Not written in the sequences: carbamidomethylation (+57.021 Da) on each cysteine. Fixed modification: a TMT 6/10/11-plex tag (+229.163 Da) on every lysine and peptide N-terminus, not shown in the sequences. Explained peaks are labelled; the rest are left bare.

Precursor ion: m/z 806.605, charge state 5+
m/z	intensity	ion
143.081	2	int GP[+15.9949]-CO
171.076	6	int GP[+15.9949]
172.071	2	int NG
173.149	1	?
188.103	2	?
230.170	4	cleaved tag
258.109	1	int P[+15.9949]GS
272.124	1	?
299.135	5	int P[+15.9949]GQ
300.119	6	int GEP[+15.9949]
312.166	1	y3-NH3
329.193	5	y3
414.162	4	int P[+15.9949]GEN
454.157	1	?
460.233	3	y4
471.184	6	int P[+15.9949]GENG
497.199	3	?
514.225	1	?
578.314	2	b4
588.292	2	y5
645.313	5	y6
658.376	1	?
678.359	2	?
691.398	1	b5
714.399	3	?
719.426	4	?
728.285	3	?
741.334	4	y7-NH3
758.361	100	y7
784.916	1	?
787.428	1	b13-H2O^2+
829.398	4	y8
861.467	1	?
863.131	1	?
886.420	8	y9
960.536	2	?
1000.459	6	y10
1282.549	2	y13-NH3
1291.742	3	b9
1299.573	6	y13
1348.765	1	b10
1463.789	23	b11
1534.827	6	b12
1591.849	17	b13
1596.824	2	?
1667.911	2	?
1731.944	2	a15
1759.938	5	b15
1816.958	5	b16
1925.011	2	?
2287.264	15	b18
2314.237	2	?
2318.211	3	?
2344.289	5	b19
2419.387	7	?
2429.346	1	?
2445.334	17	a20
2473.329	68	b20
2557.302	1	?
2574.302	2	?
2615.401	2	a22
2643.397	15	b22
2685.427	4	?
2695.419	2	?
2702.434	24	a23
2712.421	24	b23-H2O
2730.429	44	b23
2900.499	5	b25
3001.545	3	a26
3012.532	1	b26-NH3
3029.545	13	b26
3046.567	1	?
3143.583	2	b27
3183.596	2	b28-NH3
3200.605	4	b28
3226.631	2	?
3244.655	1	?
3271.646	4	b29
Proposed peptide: GFSGLDGAKGDAGPAGP[+15.9949]KGEP[+15.9949]GSP[+15.9949]GENGAP[+15.9949]GQMGPR [likely]
Measured neutral mass: 4027.989 Da

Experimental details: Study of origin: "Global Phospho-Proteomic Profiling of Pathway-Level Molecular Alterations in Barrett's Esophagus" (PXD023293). The sample under study is from Homo sapiens. Sample conditions: material: esophageal biopsy; multiplexed: Barrett's esophagus, paired adjacent normal and non-Barrett's control biopsies. The protein sample was treated with trypsin for digestion. Measurements were performed with Q Exactive HF-X as the instrument. These are deconvoluted peaks, so an ion of higher charge, the precursor included, can appear at its 1+ m/z.